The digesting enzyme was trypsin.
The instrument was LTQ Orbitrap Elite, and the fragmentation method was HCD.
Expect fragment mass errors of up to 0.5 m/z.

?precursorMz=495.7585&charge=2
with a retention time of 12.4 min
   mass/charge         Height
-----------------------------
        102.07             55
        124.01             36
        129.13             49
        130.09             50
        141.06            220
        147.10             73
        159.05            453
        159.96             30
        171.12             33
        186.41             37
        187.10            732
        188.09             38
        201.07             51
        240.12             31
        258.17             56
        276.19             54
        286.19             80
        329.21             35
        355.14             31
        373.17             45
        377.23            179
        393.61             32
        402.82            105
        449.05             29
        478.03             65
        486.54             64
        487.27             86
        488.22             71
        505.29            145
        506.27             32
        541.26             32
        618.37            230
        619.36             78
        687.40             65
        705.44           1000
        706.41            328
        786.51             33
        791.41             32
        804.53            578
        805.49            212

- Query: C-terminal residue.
  Lysine, K.

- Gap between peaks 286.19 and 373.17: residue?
  Gap: 86.98 | Match: serine (S) | Residue mass: 87.03

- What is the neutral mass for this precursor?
  Computed: 989.502 Da. Method: (m/z − 1.00728) × 2.

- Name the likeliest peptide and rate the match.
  {"GEVSLQTEK": 0.99}

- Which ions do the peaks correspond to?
  m/z 129.13: y1-H2O
m/z 130.09: y1-NH3
m/z 147.10: y1
m/z 159.05: a2
m/z 187.10: b2
m/z 276.19: y2
m/z 286.19: b3
m/z 355.14: b4-H2O
m/z 373.17: b4
m/z 377.23: y3
m/z 402.82: y7++
m/z 505.29: y4
m/z 506.27: y4 iso1
m/z 618.37: y5
m/z 619.36: y5 iso1
m/z 705.44: y6
m/z 706.41: y6 iso1
m/z 786.51: y7-H2O
m/z 804.53: y7
m/z 805.49: y7 iso1

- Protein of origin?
  DUF4825 domain-containing protein (Ccel_0433, B8I5Z9, Ruminiclostridium cellulolyticum), residues 85 to 93.

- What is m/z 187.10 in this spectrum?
  m/z 187.10 is assigned as b2, that is, the first 2 residues (GE), charge 1+.

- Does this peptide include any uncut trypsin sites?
  No, none.